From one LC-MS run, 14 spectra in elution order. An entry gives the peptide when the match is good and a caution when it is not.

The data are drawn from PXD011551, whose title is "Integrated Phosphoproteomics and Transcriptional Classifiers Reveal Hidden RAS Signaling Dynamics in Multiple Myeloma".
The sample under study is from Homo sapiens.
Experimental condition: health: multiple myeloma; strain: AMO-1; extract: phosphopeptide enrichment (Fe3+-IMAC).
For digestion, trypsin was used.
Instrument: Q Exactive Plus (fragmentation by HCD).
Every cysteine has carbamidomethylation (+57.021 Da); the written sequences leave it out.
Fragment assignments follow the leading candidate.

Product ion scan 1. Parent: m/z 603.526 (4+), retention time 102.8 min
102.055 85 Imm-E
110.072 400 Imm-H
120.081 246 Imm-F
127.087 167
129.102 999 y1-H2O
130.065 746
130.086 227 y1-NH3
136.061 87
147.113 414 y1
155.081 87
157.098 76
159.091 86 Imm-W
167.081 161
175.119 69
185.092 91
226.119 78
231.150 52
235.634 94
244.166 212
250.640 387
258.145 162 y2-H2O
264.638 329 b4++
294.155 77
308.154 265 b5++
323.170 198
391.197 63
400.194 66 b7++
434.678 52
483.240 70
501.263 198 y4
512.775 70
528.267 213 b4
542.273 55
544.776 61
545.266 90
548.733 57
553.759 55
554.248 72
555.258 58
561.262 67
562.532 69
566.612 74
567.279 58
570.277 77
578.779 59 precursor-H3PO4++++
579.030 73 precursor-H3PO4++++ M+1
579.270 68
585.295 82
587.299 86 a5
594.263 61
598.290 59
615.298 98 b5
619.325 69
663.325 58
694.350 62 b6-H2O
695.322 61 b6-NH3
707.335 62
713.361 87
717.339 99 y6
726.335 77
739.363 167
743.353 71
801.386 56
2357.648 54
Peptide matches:
- SRFHSPSTTWS[Phospho]PNKDTPQEK at M+1	leaning
- SRFHSPSTT[Phospho]WSPNKDTPQEK at M+1	doubtful
- SRFHSPST[Phospho]TWSPNKDTPQEK at M+1	doubtful
- SRFHSPS[Phospho]TTWSPNKDTPQEK at M+1	doubtful

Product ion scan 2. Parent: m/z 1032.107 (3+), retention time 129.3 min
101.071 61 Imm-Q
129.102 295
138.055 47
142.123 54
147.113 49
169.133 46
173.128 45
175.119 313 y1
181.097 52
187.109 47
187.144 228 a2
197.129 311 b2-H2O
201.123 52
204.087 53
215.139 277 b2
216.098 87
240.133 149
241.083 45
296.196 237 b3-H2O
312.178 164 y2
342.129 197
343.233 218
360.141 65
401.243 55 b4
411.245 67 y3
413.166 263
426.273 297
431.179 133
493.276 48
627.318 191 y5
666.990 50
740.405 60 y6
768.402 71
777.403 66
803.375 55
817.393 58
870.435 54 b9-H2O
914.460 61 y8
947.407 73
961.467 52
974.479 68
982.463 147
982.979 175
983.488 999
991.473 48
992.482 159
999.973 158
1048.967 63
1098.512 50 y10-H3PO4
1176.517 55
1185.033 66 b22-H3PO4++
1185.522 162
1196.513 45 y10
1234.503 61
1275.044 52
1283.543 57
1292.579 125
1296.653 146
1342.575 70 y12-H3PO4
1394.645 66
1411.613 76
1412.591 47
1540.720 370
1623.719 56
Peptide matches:
- LTVSQGNTSVQQDKS[Phospho]DES[Phospho]DSSLSEVHR at M+1	tentative
- LTVSQGNTS[Phospho]VQQDKSDES[Phospho]DSSLSEVHR at M+1	doubtful
- LTVSQGNT[Phospho]SVQQDKSDES[Phospho]DSSLSEVHR at M+1	doubtful

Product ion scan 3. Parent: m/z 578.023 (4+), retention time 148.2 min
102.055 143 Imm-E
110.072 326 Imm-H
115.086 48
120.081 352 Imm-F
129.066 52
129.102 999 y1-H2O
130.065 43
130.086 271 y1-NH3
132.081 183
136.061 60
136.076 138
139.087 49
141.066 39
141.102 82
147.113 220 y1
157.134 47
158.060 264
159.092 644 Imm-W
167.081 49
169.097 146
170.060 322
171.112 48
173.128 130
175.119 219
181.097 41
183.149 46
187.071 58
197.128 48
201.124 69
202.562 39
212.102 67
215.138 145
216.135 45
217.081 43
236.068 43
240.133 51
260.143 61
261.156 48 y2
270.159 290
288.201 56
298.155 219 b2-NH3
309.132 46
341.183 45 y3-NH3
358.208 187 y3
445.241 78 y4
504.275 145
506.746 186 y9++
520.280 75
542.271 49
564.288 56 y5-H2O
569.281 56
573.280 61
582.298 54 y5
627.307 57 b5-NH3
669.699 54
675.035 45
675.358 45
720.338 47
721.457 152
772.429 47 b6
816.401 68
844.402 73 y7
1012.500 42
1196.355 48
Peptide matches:
- WKELSKEDLS[Phospho]PAFDHSPNK at M+1	leaning
- WKELS[Phospho]KEDLSPAFDHSPNK at M+1	doubtful

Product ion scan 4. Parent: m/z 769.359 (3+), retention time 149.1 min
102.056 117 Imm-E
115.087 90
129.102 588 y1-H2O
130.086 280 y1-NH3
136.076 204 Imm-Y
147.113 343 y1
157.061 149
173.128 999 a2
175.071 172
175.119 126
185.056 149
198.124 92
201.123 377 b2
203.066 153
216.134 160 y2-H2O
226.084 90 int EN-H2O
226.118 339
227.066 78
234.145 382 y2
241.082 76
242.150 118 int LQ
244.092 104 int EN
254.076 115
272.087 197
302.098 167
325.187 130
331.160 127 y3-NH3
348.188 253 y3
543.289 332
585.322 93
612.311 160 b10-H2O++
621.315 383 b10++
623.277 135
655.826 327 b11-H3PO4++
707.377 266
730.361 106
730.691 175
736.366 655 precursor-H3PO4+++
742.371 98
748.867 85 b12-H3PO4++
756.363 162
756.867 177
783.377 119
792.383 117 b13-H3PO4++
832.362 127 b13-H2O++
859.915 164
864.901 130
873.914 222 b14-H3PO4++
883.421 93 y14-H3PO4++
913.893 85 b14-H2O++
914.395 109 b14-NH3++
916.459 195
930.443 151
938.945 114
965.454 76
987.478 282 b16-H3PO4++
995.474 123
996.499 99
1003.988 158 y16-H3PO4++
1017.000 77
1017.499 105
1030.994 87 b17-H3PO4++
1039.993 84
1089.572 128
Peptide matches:
- SILQEENRRDS[Phospho]WSYINSK at M+1	confident

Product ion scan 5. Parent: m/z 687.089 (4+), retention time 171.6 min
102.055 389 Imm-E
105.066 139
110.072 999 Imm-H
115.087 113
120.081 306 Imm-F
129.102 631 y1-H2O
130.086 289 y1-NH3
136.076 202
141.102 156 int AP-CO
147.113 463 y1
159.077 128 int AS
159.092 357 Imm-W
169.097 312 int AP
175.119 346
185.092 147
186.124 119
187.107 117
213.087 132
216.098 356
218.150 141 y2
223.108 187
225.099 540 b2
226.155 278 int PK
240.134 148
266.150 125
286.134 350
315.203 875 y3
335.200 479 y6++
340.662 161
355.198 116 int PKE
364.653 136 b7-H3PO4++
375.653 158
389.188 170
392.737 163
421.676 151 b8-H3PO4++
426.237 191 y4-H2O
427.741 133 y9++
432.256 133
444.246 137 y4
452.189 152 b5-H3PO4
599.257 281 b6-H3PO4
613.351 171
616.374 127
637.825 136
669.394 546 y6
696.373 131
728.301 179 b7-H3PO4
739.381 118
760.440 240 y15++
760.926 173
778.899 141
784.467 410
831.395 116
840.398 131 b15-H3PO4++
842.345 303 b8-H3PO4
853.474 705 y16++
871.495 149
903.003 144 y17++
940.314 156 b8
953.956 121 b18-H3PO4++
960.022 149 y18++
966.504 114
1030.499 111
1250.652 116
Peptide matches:
- HSS[Phospho]ASFENVWLRPGELGGAPKEPAK at M+1	tentative
- HSSAS[Phospho]FENVWLRPGELGGAPKEPAK at M+1	tentative

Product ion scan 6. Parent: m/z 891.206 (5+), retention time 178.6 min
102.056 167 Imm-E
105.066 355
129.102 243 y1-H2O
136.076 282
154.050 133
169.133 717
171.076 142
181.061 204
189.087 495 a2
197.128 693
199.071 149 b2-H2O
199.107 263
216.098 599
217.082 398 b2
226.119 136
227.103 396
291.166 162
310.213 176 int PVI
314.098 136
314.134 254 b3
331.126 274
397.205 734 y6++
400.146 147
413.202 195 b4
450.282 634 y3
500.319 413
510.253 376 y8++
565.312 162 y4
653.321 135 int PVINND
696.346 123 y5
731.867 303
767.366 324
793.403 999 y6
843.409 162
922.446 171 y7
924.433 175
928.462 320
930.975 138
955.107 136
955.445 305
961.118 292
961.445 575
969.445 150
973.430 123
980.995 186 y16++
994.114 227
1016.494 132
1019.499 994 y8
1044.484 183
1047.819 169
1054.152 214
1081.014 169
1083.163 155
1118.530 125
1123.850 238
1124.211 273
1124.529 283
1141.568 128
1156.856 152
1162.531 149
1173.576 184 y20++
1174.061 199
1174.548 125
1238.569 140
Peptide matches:
- SEPVINNDNPLES[Phospho]NDEKEGQEATCSRPQIVPEPMDFRK at M+2	tentative
- SEPVINNDN[Deamidated]PLES[Phospho]NDEKEGQEATCSRPQIVPEPMDFRK at M+1	doubtful
- SEPVINNDNPLES[Phospho]NDEKEGQ[Deamidated]EATCSRPQIVPEPMDFRK at M+1	doubtful
- SEPVIN[Deamidated]NDNPLES[Phospho]NDEKEGQEATCSRPQIVPEPMDFRK at M+1	doubtful

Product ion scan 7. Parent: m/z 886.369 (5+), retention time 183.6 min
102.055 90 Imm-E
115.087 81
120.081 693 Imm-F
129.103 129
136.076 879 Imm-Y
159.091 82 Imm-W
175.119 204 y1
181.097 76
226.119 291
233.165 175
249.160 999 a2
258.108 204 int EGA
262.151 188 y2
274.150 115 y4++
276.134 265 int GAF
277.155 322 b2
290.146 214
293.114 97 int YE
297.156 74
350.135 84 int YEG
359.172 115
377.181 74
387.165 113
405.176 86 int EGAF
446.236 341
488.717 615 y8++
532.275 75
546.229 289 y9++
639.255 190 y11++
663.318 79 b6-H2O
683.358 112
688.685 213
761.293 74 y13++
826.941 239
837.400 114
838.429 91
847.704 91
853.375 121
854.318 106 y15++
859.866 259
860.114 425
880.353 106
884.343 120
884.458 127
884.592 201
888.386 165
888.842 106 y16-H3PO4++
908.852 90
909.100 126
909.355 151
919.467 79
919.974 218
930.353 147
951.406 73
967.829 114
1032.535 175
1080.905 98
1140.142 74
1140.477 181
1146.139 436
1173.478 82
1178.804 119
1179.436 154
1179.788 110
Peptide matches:
- LYEGAFLPS[Phospho]SQWPRPKPDGEDTS[Phospho]GEEDADDCPGDRESR at M+2	tentative
- LYEGAFLPSS[Phospho]QWPRPKPDGEDTS[Phospho]GEEDADDCPGDRESR at M+2	doubtful
- LYEGAFLPSSQWPRPKPDGEDT[Phospho]S[Phospho]GEEDADDCPGDRESR at M+2	doubtful
- LYEGAFLPS[Phospho]S[Phospho]QWPRPKPDGEDTSGEEDADDCPGDRESR at M+2	doubtful

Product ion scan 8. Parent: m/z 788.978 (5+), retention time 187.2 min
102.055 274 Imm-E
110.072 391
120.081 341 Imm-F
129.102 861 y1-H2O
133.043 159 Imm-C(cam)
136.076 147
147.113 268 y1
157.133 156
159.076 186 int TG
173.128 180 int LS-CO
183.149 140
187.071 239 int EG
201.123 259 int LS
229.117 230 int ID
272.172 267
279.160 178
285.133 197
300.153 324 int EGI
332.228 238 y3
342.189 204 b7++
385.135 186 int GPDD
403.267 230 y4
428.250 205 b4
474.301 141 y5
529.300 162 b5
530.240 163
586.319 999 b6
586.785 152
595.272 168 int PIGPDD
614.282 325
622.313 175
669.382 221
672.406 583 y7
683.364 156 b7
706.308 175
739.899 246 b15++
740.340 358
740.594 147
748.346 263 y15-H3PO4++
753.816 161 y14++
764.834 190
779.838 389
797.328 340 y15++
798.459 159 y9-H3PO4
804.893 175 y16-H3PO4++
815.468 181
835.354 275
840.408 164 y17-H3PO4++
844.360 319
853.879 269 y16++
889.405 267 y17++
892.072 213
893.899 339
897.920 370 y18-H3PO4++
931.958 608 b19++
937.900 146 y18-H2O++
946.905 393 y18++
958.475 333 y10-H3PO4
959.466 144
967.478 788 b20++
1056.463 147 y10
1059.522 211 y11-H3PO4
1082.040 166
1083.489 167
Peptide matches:
- KEGITGPPADSSKPIGPDDAIDALSSDFTCGS[Phospho]PTAAGKK at M+2	confident

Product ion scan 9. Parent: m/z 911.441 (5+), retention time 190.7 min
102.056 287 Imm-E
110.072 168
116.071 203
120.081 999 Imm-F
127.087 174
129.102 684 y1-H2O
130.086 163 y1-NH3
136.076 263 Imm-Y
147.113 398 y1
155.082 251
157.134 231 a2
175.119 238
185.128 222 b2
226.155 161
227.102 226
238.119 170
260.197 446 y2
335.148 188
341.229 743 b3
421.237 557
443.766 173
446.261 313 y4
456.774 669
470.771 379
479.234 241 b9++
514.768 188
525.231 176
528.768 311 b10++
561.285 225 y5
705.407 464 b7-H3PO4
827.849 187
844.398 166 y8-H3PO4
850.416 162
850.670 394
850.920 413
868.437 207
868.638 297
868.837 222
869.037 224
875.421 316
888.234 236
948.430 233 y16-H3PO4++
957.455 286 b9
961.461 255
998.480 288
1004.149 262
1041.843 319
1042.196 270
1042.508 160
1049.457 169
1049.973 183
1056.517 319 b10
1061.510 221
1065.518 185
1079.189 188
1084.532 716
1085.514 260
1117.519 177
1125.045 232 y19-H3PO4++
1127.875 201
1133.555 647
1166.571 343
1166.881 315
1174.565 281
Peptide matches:
- ALRPPTS[Phospho]PGVFGALQNFKEDKPKPVRDEYEYVS[Phospho]DDGELK at M+1	leaning
- ALRPPT[Phospho]SPGVFGALQNFKEDKPKPVRDEYEYVS[Phospho]DDGELK at M+1	doubtful

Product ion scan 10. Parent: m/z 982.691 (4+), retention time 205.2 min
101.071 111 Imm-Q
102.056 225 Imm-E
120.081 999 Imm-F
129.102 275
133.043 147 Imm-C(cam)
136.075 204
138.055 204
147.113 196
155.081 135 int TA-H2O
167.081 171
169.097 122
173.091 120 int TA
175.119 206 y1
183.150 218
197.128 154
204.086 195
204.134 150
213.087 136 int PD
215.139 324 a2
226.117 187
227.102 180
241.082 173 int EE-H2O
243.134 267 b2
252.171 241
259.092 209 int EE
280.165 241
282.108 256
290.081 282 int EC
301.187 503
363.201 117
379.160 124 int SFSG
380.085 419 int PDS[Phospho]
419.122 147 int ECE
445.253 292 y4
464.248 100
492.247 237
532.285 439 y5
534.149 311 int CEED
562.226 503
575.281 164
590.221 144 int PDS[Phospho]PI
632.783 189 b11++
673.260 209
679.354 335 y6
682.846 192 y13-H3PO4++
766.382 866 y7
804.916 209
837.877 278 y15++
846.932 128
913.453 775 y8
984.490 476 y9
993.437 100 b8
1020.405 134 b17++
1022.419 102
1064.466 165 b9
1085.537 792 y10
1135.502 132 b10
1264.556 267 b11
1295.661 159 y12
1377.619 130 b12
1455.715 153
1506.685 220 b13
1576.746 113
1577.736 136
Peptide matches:
- IENDQQHQAAELECEEDVIPDS[Phospho]PITAFSFSGVNR at M+2	confident

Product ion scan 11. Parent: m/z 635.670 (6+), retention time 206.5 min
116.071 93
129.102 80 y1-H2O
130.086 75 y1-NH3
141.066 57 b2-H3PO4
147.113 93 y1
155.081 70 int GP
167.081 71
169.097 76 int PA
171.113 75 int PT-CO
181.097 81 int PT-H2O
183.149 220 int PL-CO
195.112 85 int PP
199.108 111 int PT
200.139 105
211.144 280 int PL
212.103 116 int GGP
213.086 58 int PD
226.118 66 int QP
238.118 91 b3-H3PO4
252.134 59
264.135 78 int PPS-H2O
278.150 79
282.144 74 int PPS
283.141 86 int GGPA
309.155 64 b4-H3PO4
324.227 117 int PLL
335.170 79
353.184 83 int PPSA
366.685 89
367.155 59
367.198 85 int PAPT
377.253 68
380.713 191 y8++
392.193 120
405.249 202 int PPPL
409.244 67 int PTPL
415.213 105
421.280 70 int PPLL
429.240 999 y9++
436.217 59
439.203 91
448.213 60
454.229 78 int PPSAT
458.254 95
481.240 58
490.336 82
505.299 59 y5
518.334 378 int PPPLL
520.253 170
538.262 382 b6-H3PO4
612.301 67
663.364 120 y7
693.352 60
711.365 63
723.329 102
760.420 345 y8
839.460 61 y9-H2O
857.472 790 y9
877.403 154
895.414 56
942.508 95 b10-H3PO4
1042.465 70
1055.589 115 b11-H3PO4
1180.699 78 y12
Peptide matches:
- AS[Phospho]PATQPPPLLPPSATGPDATVGGPAPTPLLPPSATASVK at M+2	fairly confident

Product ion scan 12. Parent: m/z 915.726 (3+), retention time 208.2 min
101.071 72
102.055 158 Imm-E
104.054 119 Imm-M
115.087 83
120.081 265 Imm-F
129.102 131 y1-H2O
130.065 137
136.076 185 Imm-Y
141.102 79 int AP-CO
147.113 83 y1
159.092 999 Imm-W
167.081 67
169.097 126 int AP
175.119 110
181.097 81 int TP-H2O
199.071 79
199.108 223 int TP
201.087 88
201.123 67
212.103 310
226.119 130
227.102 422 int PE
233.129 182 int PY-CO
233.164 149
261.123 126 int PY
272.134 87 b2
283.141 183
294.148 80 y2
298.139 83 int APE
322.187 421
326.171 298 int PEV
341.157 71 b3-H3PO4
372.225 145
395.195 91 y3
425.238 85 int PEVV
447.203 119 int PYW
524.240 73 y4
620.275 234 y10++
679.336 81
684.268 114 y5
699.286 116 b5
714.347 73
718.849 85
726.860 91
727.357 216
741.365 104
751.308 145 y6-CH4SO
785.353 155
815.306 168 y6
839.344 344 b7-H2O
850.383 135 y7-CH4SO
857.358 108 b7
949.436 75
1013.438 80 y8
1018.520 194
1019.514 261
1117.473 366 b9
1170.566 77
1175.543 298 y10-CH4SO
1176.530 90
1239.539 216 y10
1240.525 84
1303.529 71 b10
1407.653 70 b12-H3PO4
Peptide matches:
- RDS[Phospho]FIGTPYWMAPEVVMCETM[Oxidation]K at M+1	fairly confident

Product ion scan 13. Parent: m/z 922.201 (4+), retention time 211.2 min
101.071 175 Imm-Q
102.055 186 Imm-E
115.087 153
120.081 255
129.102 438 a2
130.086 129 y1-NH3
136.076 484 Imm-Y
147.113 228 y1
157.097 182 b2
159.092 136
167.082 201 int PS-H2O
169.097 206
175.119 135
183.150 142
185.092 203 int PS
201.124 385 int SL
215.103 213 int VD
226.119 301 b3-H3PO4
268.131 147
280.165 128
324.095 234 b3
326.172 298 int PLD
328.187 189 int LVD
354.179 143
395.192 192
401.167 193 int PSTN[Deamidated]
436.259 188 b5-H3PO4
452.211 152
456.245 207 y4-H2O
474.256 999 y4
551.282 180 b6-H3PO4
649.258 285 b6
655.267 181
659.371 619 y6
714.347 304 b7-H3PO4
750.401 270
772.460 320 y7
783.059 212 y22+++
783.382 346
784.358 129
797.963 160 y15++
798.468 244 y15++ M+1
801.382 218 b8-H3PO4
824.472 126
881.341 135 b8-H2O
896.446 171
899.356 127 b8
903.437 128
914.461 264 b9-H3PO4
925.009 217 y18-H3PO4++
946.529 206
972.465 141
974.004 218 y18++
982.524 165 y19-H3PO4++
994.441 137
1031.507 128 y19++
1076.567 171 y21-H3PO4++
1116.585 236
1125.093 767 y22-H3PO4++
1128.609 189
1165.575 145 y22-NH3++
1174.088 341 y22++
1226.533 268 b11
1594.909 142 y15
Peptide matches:
- VGS[Phospho]PLDYSLVDLPSTN[Deamidated]GQS[Phospho]PGKAIENLIGKPTEK	fairly confident

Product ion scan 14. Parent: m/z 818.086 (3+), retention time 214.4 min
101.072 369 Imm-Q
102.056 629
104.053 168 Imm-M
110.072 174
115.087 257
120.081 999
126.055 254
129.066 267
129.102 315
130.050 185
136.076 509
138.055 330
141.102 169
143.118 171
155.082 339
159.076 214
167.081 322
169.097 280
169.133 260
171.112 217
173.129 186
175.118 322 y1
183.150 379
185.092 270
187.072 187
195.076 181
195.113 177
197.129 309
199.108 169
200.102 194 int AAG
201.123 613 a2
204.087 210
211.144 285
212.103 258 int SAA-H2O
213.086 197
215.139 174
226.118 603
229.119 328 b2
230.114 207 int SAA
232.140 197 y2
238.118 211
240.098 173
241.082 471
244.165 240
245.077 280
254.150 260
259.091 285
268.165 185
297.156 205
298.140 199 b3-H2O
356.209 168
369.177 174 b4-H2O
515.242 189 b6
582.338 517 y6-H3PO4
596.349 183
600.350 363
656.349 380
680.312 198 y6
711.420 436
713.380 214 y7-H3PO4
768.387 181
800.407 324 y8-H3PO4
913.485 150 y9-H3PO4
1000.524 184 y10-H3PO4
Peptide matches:
- DLSAAGIGLLAAATQSLSMPAS[Phospho]LGR at M+1	leaning
- DLSAAGIGLLAAATQSLS[Phospho]MPASLGR at M+1	doubtful